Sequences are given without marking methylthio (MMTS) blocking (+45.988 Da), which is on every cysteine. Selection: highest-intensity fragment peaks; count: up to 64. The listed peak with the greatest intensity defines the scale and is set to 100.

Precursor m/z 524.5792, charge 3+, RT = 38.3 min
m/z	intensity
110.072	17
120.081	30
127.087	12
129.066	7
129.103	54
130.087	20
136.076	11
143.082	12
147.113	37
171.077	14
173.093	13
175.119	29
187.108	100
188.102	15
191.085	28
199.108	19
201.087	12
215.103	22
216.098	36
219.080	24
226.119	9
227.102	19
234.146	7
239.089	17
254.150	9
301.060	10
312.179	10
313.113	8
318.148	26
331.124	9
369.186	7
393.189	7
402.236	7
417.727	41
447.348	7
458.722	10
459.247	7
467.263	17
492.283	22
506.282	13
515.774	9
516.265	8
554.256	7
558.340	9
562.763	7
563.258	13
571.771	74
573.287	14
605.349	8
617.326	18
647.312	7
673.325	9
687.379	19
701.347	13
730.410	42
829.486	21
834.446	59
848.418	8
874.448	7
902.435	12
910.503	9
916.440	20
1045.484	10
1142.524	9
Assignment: NTDVPESQQNFHR - 99%
Modifications: none
Precursor error: +2.1 ppm
Matched intensity: 28%
Backbone bonds with an ion: 10 of 12
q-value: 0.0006
From protein: PHD finger protein 3 (PHF3, Q92576)
Protein positions: 531-543
Taxon: Homo sapiens
Measured neutral mass: 1570.716 Da
What each peak is:
- 175.119: y1
- 312.179: y2
- 459.247: y3
- 573.287: y4
- 701.347: y5
- 916.440: y7
- 458.722: y7^2+
- 1045.484: y8
- 1142.524: y9
- 571.771: y9^2+
- 216.098: b2
- 331.124: b3
- 562.763: y9-H2O^2+
- 563.258: y9-NH3^2+
- 313.113: b3-H2O
- 188.102: a2
- 110.072: immonium H
- 120.081: immonium F

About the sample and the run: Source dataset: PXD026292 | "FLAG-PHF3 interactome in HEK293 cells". Organism: Homo sapiens. Sample details: strain: HEK293T; material: cells (anti-FLAG immunoprecipitate); time: 48 h after transfection. The digest was prepared with trypsin. MS/MS on Q Exactive, fragmentation by HCD.